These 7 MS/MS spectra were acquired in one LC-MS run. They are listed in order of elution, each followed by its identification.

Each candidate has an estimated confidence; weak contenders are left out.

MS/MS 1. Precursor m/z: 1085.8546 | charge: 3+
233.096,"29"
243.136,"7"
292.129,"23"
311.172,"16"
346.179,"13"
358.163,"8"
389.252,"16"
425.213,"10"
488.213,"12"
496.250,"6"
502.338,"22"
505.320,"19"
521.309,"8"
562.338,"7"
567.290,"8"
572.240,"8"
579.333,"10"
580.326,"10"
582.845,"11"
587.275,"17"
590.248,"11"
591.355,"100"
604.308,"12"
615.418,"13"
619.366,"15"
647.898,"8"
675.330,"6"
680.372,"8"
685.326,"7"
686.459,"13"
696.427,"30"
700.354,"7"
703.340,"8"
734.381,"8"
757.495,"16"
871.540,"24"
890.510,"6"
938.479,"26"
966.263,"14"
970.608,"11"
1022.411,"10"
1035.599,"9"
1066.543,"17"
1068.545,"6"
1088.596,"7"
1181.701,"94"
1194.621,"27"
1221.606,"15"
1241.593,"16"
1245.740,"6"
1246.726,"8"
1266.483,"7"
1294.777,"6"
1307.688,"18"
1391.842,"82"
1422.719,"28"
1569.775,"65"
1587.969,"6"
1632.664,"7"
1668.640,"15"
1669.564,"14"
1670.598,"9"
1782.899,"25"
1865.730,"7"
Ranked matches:
1. TMLEDLGM[Oxidation]DDEGDDDPVPLPNVNAAILK[GG]K (prob. 0.98)
Mods: oxidation on M8 and a diglycine remnant of ubiquitin on K28
Chemical formula: C137H223N35O52S2
Theoretical neutral mass: 3254.5323 Da
Matched intensity: 55%
Ion assignments:
233.096,"29" (b2)
243.136,"7" (int LE)
292.129,"23" (?)
311.172,"16" (int PNV)
346.179,"13" (b3)
358.163,"8" (int LED)
389.252,"16" (y2)
425.213,"10" (int PNVN)
488.213,"12" (?)
496.250,"6" (int PNVNA)
502.338,"22" (y3)
505.320,"19" (?)
521.309,"8" (int PLPNV)
562.338,"7" (?)
567.290,"8" (int PNVNAA)
572.240,"8" (b5-H2O)
579.333,"10" (?)
580.326,"10" (?)
582.845,"11" (y10-NH3++)
587.275,"17" (?)
590.248,"11" (b5)
591.355,"100" (y10++)
604.308,"12" (?)
615.418,"13" (y4)
619.366,"15" (?)
647.898,"8" (y11++)
675.330,"6" (?)
680.372,"8" (?)
685.326,"7" (b6-H2O)
686.459,"13" (y5)
696.427,"30" (y12++)
700.354,"7" (?)
703.340,"8" (b6)
734.381,"8" (?)
757.495,"16" (y6)
871.540,"24" (y7)
890.510,"6" (?)
938.479,"26" (?)
966.263,"14" (?)
970.608,"11" (y8)
1022.411,"10" (b9)
1035.599,"9" (?)
1066.543,"17" (?)
1068.545,"6" (?)
1088.596,"7" (?)
1181.701,"94" (y10)
1194.621,"27" (?)
1221.606,"15" (?)
1241.593,"16" (?)
1245.740,"6" (?)
1246.726,"8" (?)
1266.483,"7" (b11)
1294.777,"6" (y11)
1307.688,"18" (?)
1391.842,"82" (y12)
1422.719,"28" (?)
1569.775,"65" (?)
1587.969,"6" (y14)
1632.664,"7" (?)
1668.640,"15" (?)
1669.564,"14" (?)
1670.598,"9" (?)
1782.899,"25" (?)
1865.730,"7" (?)

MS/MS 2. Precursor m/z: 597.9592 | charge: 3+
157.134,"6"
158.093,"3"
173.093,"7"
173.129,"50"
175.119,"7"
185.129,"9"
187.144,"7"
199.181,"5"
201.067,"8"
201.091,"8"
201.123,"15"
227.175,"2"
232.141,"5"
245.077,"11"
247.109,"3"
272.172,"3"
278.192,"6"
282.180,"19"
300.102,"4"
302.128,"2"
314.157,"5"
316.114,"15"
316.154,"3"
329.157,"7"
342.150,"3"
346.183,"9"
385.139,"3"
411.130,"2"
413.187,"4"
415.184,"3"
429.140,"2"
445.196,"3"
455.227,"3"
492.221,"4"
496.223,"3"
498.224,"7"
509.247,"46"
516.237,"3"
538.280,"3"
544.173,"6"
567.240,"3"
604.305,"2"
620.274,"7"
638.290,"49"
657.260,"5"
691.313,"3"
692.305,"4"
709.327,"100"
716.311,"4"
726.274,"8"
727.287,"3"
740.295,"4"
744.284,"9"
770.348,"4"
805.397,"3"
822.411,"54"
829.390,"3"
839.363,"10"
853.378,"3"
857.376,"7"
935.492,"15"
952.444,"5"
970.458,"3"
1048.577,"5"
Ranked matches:
1. TVDEAC[+125.0477]LLLAEYNGR (prob. 0.90)
Ion assignments:
157.134,"6" (int LA-CO)
158.093,"3" (y1-NH3)
173.093,"7" (?)
173.129,"50" (a2)
175.119,"7" (y1)
185.129,"9" (int LA)
187.144,"7" (?)
199.181,"5" (int LL-CO)
201.067,"8" (?)
201.091,"8" (?)
201.123,"15" (b2)
227.175,"2" (int LL)
232.141,"5" (y2)
245.077,"11" (int DE)
247.109,"3" (?)
272.172,"3" (?)
278.192,"6" (?)
282.180,"19" (?)
300.102,"4" (int AC[+125.0477])
302.128,"2" (?)
314.157,"5" (?)
316.114,"15" (int DEA)
316.154,"3" (b3)
329.157,"7" (y3-NH3)
342.150,"3" (int C[+125.0477]L)
346.183,"9" (y3)
385.139,"3" (?)
411.130,"2" (?)
413.187,"4" (int AC[+125.0477]L)
415.184,"3" (int VDEA)
429.140,"2" (?)
445.196,"3" (b4)
455.227,"3" (?)
492.221,"4" (y4-NH3)
496.223,"3" (?)
498.224,"7" (b5-H2O)
509.247,"46" (y4)
516.237,"3" (b5)
538.280,"3" (?)
544.173,"6" (int DEAC[+125.0477])
567.240,"3" (?)
604.305,"2" (?)
620.274,"7" (y5-H2O)
638.290,"49" (y5)
657.260,"5" (?)
691.313,"3" (y6-H2O)
692.305,"4" (y6-NH3)
709.327,"100" (y6)
716.311,"4" (?)
726.274,"8" (b6-H2O)
727.287,"3" (?)
740.295,"4" (?)
744.284,"9" (b6)
770.348,"4" (?)
805.397,"3" (y7-NH3)
822.411,"54" (y7)
829.390,"3" (?)
839.363,"10" (b7-H2O)
853.378,"3" (?)
857.376,"7" (b7)
935.492,"15" (y8)
952.444,"5" (b8-H2O)
970.458,"3" (b8)
1048.577,"5" (y9)

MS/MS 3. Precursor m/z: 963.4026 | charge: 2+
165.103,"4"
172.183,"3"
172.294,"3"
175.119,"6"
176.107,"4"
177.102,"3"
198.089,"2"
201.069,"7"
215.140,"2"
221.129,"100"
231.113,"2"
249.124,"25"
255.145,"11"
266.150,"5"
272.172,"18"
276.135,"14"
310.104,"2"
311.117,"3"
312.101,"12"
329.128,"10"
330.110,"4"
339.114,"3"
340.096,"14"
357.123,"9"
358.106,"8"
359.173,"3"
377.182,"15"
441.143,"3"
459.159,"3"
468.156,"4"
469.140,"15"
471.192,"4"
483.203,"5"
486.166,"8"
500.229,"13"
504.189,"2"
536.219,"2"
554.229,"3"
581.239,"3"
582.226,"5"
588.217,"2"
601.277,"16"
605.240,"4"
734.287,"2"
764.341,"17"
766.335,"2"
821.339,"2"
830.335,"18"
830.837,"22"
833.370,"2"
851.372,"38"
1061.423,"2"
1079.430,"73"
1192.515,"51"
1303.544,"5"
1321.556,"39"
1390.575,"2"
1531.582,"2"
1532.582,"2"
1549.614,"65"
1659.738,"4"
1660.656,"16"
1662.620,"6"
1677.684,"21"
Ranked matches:
1. TFQC[+125.0477]ELC[+125.0477]SYTC[+125.0477]PR (prob. 0.90)
Ion assignments:
165.103,"4" (?)
172.183,"3" (?)
172.294,"3" (?)
175.119,"6" (y1)
176.107,"4" (?)
177.102,"3" (?)
198.089,"2" (?)
201.069,"7" (?)
215.140,"2" (?)
221.129,"100" (a2)
231.113,"2" (b2-H2O)
249.124,"25" (b2)
255.145,"11" (y2-NH3)
266.150,"5" (?)
272.172,"18" (y2)
276.135,"14" (int FQ)
310.104,"2" (?)
311.117,"3" (?)
312.101,"12" (int TC[+125.0477]-H2O)
329.128,"10" (int QC[+125.0477]-CO)
330.110,"4" (int TC[+125.0477])
339.114,"3" (?)
340.096,"14" (int C[+125.0477]E-H2O)
357.123,"9" (int QC[+125.0477])
358.106,"8" (int C[+125.0477]E)
359.173,"3" (b3-H2O)
377.182,"15" (b3)
441.143,"3" (?)
459.159,"3" (?)
468.156,"4" (int QC[+125.0477]E-H2O)
469.140,"15" (?)
471.192,"4" (int C[+125.0477]EL)
483.203,"5" (y3-NH3)
486.166,"8" (int QC[+125.0477]E)
500.229,"13" (y3)
504.189,"2" (int FQC[+125.0477])
536.219,"2" (?)
554.229,"3" (?)
581.239,"3" (?)
582.226,"5" (?)
588.217,"2" (b4-NH3)
601.277,"16" (y4)
605.240,"4" (b4)
734.287,"2" (b5)
764.341,"17" (y5)
766.335,"2" (?)
821.339,"2" (?)
830.335,"18" (b6-NH3)
830.837,"22" (?)
833.370,"2" (y6-H2O)
851.372,"38" (y6)
1061.423,"2" (y7-H2O)
1079.430,"73" (y7)
1192.515,"51" (y8)
1303.544,"5" (y9-H2O)
1321.556,"39" (y9)
1390.575,"2" (?)
1531.582,"2" (?)
1532.582,"2" (y10-NH3)
1549.614,"65" (y10)
1659.738,"4" (?)
1660.656,"16" (y11-NH3)
1662.620,"6" (?)
1677.684,"21" (y11)

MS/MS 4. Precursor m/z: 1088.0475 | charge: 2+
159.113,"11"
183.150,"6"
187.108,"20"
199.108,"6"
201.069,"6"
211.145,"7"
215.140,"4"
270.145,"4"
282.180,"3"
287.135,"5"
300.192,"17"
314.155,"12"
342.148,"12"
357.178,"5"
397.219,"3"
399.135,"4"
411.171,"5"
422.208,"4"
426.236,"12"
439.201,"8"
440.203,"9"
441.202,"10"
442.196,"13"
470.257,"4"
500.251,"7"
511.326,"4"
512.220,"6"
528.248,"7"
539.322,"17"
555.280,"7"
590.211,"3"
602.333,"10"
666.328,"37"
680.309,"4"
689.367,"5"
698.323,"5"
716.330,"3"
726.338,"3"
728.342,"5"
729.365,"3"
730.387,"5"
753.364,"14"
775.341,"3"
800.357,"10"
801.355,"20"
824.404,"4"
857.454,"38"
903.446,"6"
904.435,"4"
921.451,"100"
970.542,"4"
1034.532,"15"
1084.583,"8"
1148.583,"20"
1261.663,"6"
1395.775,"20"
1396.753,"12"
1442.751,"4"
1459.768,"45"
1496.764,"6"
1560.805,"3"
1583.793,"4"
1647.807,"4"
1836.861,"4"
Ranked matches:
1. SVLC[+125.0477]STPTINIPASPFM[+15.9949]QK (prob. 0.90)
Ion assignments:
159.113,"11" (a2)
183.150,"6" (int IP-CO)
187.108,"20" (b2)
199.108,"6" (int TP)
201.069,"6" (?)
211.145,"7" (int IP)
215.140,"4" (int TI)
270.145,"4" (?)
282.180,"3" (b3-H2O)
287.135,"5" (?)
300.192,"17" (b3)
314.155,"12" (int LC[+125.0477]-CO)
342.148,"12" (int LC[+125.0477])
357.178,"5" (?)
397.219,"3" (?)
399.135,"4" (?)
411.171,"5" (?)
422.208,"4" (y3)
426.236,"12" (int PTIN)
439.201,"8" (?)
440.203,"9" (?)
441.202,"10" (?)
442.196,"13" (?)
470.257,"4" (?)
500.251,"7" (a4)
511.326,"4" (?)
512.220,"6" (?)
528.248,"7" (b4)
539.322,"17" (int PTINI)
555.280,"7" (?)
590.211,"3" (?)
602.333,"10" (y5-CH4SO)
666.328,"37" (y5)
680.309,"4" (?)
689.367,"5" (y6-CH4SO)
698.323,"5" (b6-H2O)
716.330,"3" (b6)
726.338,"3" (?)
728.342,"5" (?)
729.365,"3" (?)
730.387,"5" (y13++)
753.364,"14" (y6)
775.341,"3" (?)
800.357,"10" (?)
801.355,"20" (?)
824.404,"4" (y7)
857.454,"38" (y8-CH4SO)
903.446,"6" (y8-H2O)
904.435,"4" (y8-NH3)
921.451,"100" (y8)
970.542,"4" (y9-CH4SO)
1034.532,"15" (y9)
1084.583,"8" (y10-CH4SO)
1148.583,"20" (y10)
1261.663,"6" (y11)
1395.775,"20" (?)
1396.753,"12" (?)
1442.751,"4" (y13-NH3)
1459.768,"45" (y13)
1496.764,"6" (?)
1560.805,"3" (y14)
1583.793,"4" (?)
1647.807,"4" (?)
1836.861,"4" (?)

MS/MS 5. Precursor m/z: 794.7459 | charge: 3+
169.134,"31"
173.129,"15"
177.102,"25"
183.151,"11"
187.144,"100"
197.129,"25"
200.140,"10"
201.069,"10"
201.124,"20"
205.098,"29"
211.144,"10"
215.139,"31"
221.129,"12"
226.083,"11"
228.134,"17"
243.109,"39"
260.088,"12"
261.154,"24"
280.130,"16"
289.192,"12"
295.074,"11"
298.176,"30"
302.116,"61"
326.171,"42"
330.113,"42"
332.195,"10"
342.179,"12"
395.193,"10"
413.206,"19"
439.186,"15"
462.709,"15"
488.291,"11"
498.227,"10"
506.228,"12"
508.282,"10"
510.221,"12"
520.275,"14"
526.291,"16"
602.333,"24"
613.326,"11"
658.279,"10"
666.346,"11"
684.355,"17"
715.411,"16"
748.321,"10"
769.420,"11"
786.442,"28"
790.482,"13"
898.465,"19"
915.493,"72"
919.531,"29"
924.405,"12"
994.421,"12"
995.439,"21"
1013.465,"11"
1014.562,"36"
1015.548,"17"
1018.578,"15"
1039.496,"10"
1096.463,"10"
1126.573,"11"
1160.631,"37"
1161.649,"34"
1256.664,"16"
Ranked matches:
1. TC[+125.0477]PVESLSAINQVEALNNLNK (prob. 0.90)
Ion assignments:
169.134,"31" (?)
173.129,"15" (?)
177.102,"25" (?)
183.151,"11" (?)
187.144,"100" (?)
197.129,"25" (?)
200.140,"10" (?)
201.069,"10" (?)
201.124,"20" (?)
205.098,"29" (?)
211.144,"10" (?)
215.139,"31" (?)
221.129,"12" (?)
226.083,"11" (?)
228.134,"17" (?)
243.109,"39" (?)
260.088,"12" (?)
261.154,"24" (y2)
280.130,"16" (?)
289.192,"12" (?)
295.074,"11" (?)
298.176,"30" (?)
302.116,"61" (a2)
326.171,"42" (int PVE)
330.113,"42" (b2)
332.195,"10" (?)
342.179,"12" (int NQV)
395.193,"10" (?)
413.206,"19" (int PVES)
439.186,"15" (?)
462.709,"15" (?)
488.291,"11" (?)
498.227,"10" (?)
506.228,"12" (?)
508.282,"10" (?)
510.221,"12" (?)
520.275,"14" (?)
526.291,"16" (int PVESL)
602.333,"24" (y5)
613.326,"11" (?)
658.279,"10" (?)
666.346,"11" (?)
684.355,"17" (?)
715.411,"16" (y6)
748.321,"10" (?)
769.420,"11" (y7-NH3)
786.442,"28" (y7)
790.482,"13" (?)
898.465,"19" (y8-NH3)
915.493,"72" (y8)
919.531,"29" (?)
924.405,"12" (?)
994.421,"12" (?)
995.439,"21" (?)
1013.465,"11" (b9)
1014.562,"36" (y9)
1015.548,"17" (?)
1018.578,"15" (?)
1039.496,"10" (?)
1096.463,"10" (?)
1126.573,"11" (?)
1160.631,"37" (?)
1161.649,"34" (?)
1256.664,"16" (y11)

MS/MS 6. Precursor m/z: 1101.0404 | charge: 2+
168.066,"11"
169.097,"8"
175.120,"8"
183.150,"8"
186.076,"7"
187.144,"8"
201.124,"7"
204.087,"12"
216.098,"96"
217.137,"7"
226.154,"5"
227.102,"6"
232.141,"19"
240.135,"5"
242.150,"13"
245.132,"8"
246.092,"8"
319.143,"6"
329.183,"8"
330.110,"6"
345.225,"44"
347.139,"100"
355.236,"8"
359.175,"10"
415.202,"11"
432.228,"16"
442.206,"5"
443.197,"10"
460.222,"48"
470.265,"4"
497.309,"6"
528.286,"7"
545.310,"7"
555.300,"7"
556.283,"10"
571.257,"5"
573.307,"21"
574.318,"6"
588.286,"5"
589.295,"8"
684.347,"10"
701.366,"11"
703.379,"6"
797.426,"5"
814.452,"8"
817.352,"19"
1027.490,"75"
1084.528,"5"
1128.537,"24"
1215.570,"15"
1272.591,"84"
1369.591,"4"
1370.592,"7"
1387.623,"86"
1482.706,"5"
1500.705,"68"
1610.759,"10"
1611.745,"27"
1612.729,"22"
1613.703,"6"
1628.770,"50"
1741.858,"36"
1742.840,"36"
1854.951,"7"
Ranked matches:
1. TNMLLQLDGSTPIC[+125.0477]EDIGR (prob. 0.90)
Ion assignments:
168.066,"11" (?)
169.097,"8" (?)
175.120,"8" (y1)
183.150,"8" (?)
186.076,"7" (?)
187.144,"8" (?)
201.124,"7" (?)
204.087,"12" (?)
216.098,"96" (b2)
217.137,"7" (int ML-CO)
226.154,"5" (?)
227.102,"6" (?)
232.141,"19" (y2)
240.135,"5" (?)
242.150,"13" (int LQ)
245.132,"8" (int ML)
246.092,"8" (int NM)
319.143,"6" (a3)
329.183,"8" (?)
330.110,"6" (b3-NH3)
345.225,"44" (y3)
347.139,"100" (b3)
355.236,"8" (int LLQ)
359.175,"10" (int NML)
415.202,"11" (?)
432.228,"16" (a4)
442.206,"5" (?)
443.197,"10" (b4-NH3)
460.222,"48" (b4)
470.265,"4" (int LQLD)
497.309,"6" (?)
528.286,"7" (?)
545.310,"7" (a5)
555.300,"7" (b5-H2O)
556.283,"10" (b5-NH3)
571.257,"5" (?)
573.307,"21" (b5)
574.318,"6" (?)
588.286,"5" (?)
589.295,"8" (y5)
684.347,"10" (?)
701.366,"11" (b6)
703.379,"6" (?)
797.426,"5" (b7-NH3)
814.452,"8" (b7)
817.352,"19" (y6)
1027.490,"75" (y8)
1084.528,"5" (?)
1128.537,"24" (y9)
1215.570,"15" (y10)
1272.591,"84" (y11)
1369.591,"4" (?)
1370.592,"7" (y12-NH3)
1387.623,"86" (y12)
1482.706,"5" (?)
1500.705,"68" (y13)
1610.759,"10" (y14-H2O)
1611.745,"27" (y14-NH3)
1612.729,"22" (?)
1613.703,"6" (?)
1628.770,"50" (y14)
1741.858,"36" (y15)
1742.840,"36" (?)
1854.951,"7" (?)

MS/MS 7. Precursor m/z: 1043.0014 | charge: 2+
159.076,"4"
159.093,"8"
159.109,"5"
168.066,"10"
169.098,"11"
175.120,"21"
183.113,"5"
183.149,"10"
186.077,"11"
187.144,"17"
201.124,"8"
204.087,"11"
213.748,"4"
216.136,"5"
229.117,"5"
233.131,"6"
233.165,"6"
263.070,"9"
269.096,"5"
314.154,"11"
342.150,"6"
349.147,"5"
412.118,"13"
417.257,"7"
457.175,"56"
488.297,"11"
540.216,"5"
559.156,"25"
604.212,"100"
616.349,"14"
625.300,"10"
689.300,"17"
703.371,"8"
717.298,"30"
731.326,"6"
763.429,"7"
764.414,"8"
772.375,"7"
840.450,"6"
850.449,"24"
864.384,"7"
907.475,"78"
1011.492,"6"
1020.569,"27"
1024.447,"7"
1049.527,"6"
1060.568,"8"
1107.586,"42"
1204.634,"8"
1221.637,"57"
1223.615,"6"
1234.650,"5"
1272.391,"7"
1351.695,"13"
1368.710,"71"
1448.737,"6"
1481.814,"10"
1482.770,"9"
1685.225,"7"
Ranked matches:
1. C[+125.0477]LDM[+15.9949]IFNSIGSFQAK[+114.0429]R (prob. 0.90)
Ion assignments:
159.076,"4" (?)
159.093,"8" (?)
159.109,"5" (?)
168.066,"10" (?)
169.098,"11" (?)
175.120,"21" (y1)
183.113,"5" (int SI-H2O)
183.149,"10" (?)
186.077,"11" (?)
187.144,"17" (?)
201.124,"8" (int SI)
204.087,"11" (?)
213.748,"4" (?)
216.136,"5" (?)
229.117,"5" (int LD)
233.131,"6" (?)
233.165,"6" (?)
263.070,"9" (int DM[+15.9949])
269.096,"5" (?)
314.154,"11" (a2)
342.150,"6" (b2)
349.147,"5" (?)
412.118,"13" (?)
417.257,"7" (y2)
457.175,"56" (b3)
488.297,"11" (y3)
540.216,"5" (b4-CH4SO)
559.156,"25" (?)
604.212,"100" (b4)
616.349,"14" (y4)
625.300,"10" (?)
689.300,"17" (a5)
703.371,"8" (?)
717.298,"30" (b5)
731.326,"6" (?)
763.429,"7" (y5)
764.414,"8" (?)
772.375,"7" (?)
840.450,"6" (?)
850.449,"24" (y6)
864.384,"7" (?)
907.475,"78" (y7)
1011.492,"6" (?)
1020.569,"27" (y8)
1024.447,"7" (?)
1049.527,"6" (?)
1060.568,"8" (?)
1107.586,"42" (y9)
1204.634,"8" (?)
1221.637,"57" (y10)
1223.615,"6" (?)
1234.650,"5" (?)
1272.391,"7" (?)
1351.695,"13" (y11-NH3)
1368.710,"71" (y11)
1448.737,"6" (?)
1481.814,"10" (y12)
1482.770,"9" (?)
1685.225,"7" (?)

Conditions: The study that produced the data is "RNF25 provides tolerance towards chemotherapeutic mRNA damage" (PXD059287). Organism: Homo sapiens. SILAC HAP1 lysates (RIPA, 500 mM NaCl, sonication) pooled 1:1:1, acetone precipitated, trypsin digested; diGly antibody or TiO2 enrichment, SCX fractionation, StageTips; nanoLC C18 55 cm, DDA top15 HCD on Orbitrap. The sample: strain: HAP1; material: cells; dose: 5 µM; time: 4 hours; extract: diGly (ubiquitin remnant) peptide enrichment. Protease used: trypsin. The instrument in this experiment was Q Exactive Plus; ions were fragmented by HCD.